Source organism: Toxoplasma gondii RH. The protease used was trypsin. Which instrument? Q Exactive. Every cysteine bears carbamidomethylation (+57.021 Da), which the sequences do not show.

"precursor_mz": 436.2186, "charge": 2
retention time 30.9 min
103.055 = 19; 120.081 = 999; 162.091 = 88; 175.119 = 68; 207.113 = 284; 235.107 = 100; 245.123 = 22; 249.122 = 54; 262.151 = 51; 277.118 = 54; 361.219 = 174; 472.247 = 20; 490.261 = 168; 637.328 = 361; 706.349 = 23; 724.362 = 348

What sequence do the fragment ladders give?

Charge 2+ and m/z 436.2186 put the neutral mass of the precursor at 870.423 Da.

y series, read from the C-terminus, beginning at water plus a proton (19.018):
y1 175.119: +156.101 = R
y2 262.151: +87.032 = S
y3 361.219: +99.068 = V
y4 490.261: +129.042 = E
y5 637.328: +147.067 = F
y6 724.362: +87.034 = S
Step from the last y ion to MH+: 147.07 = F

The sequence assigned to this spectrum is FSFEVSR, and its computed mass is 870.424 Da.

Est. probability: 0.99
Labelled peaks:
* 120.081 = imm. F
* 175.119 = y_1
* 207.113 = a_2
* 235.107 = b_2
* 245.123 = y_2-NH3
* 249.122 = int. FE-CO
* 262.151 = y_2
* 277.118 = int. FE
* 361.219 = y_3
* 472.247 = y_4-H2O
* 490.261 = y_4
* 637.328 = y_5
* 706.349 = y_6-H2O
* 724.362 = y_6